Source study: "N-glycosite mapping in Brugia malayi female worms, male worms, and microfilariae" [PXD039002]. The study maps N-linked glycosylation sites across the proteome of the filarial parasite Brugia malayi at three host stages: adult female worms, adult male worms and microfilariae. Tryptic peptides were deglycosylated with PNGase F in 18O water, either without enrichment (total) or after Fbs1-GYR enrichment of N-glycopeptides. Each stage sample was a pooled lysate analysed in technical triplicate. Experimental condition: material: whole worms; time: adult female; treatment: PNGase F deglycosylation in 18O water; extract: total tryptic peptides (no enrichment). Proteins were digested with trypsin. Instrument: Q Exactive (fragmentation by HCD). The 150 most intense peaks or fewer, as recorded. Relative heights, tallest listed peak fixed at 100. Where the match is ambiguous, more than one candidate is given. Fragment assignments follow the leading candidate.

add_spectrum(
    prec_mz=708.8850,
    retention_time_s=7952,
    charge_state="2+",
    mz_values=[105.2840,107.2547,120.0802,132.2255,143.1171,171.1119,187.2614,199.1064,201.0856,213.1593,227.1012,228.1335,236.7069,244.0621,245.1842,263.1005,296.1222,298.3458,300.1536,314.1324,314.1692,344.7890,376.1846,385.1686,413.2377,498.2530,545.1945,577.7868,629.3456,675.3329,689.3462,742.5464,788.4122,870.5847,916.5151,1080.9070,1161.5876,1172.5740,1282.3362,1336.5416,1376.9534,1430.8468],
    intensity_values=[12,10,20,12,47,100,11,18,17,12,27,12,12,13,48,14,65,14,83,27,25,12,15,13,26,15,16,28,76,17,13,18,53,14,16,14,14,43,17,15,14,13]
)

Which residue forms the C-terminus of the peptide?
L/I, that is, leucine or isoleucine.

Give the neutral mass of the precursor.
Evaluating 2 × (m/z − 1.00728) gives 1415.755 Da.

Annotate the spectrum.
[(245.1842, "y(2)+ +LL"), (629.3456, "y(6)+"), (171.1119, "b(2)+ +VA"), (300.1536, "b(3)+ +E"), (413.2377, "b(4)+ +I"), (675.3329, "b(6)+ +FD"), (788.4122, "b(7)+ +L"), (1172.5740, "b(11)+"), (143.1171, "a(2)+"), (199.1064, "int PE-CO"), (201.0856, "int AE"), (227.1012, "int PE"), (263.1005, "int FD"), (296.1222, "int PES-H2O"), (314.1324, "int PES"), (314.1692, "int AEI"), (376.1846, "int IFD"), (385.1686, "int PESA"), (498.2530, "int PESAL"), (120.0802, "immonium F")]

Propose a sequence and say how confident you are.
VAEIFDLPESALL
Estimated probability: 99%
Could also be: none

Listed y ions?
y2 and y6.

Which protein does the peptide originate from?
Cyanate hydratase (Bm10909, A0A0J9Y2G5), residues 73 to 85.

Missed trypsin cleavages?
There are none.

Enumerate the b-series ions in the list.
b2, b3, b4, b6, b7 and b11.